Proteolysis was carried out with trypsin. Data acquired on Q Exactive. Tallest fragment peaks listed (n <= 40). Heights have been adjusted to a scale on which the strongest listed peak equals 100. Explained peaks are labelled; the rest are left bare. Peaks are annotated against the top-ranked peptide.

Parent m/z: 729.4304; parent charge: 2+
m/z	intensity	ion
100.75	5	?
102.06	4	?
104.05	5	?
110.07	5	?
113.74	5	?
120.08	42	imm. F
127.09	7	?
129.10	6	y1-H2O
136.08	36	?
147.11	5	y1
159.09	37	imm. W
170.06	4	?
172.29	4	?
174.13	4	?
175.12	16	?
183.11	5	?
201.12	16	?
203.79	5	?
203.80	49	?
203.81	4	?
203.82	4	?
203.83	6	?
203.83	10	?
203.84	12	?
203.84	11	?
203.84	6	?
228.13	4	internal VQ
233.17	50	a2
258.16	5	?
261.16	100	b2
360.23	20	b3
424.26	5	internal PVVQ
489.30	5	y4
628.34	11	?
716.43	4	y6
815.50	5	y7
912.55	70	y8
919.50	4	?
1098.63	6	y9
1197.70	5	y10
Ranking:
  IFVWPVVQTLQK (confidence 99%)
Theoretical neutral mass: 1456.8442 Da
Bonds covered: 7 of 11
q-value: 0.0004
Order taken from the database: I1-F2, V7-Q8, T9-Q11